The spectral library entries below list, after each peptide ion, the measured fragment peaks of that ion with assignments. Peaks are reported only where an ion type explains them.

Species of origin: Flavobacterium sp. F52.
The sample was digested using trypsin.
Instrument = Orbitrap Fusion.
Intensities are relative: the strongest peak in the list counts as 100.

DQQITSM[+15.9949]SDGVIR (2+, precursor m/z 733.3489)
244.093 (19%) (b2)
343.198 (3%) (internal-QIT)
355.125 (13%) (b3-NH3)
372.150 (58%) (b3)
457.237 (5%) (a4)
485.232 (28%) (b4)
559.318 (11%) (y5)
586.283 (14%) (b5)
602.802 (6%) (y11-H2O++)
603.300 (12%) (y11-NH3++)
611.807 (11%) (y11++)
646.348 (15%) (y6)
667.322 (4%) (y12-NH3++)
673.318 (4%) (b6)
724.342 (9%) (parent-H2O++)
724.838 (13%) (parent-NH3++)
793.385 (18%) (y7)
816.413 (6%) (y8-CH4SO)
862.399 (3%) (y8-H2O)
880.417 (42%) (y8)
981.465 (100%) (y9)
1030.552 (6%) (y10-CH4SO)
1094.545 (33%) (y10)
1222.603 (11%) (y11)
Probability: 99%

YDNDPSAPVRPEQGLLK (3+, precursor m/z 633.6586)
251.104 (4%) (a2)
260.200 (3%) (y2)
279.098 (11%) (b2)
491.139 (3%) (b4-NH3)
508.164 (22%) (b4)
568.838 (13%) (y10++)
627.981 (17%) (parent-NH3+++)
647.878 (12%) (y12++)
687.395 (3%) (y6)
696.399 (93%) (y13++)
696.903 (100%) (y13++ iso1)
753.916 (17%) (y14++)
802.429 (6%) (y15-NH3++)
810.938 (34%) (y15++)
859.440 (3%) (y16-H2O++)
859.939 (4%) (y16-NH3++)
868.449 (20%) (y16++)
868.950 (36%) (y16++ iso1)
Probability: 99%

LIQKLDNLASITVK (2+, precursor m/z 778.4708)
347.227 (23%) (y3)
355.233 (20%) (b3)
496.783 (7%) (b9-NH3++)
539.821 (6%) (b10-H2O++)
547.340 (16%) (y5)
596.408 (31%) (b5)
618.380 (18%) (y6)
655.885 (18%) (b12++)
656.386 (47%) (y12-H2O++)
656.875 (72%) (y12-NH3++)
665.387 (98%) (y12++)
665.892 (100%) (y12++ iso1)
696.410 (8%) (b13-H2O++)
711.436 (34%) (b6)
721.930 (32%) (y13++)
731.464 (13%) (y7)
769.467 (9%) (parent-H2O++)
769.959 (25%) (parent-NH3++)
845.508 (30%) (y8)
960.529 (26%) (y9)
1073.620 (59%) (y10)
1201.707 (11%) (y11)
Probability: 99%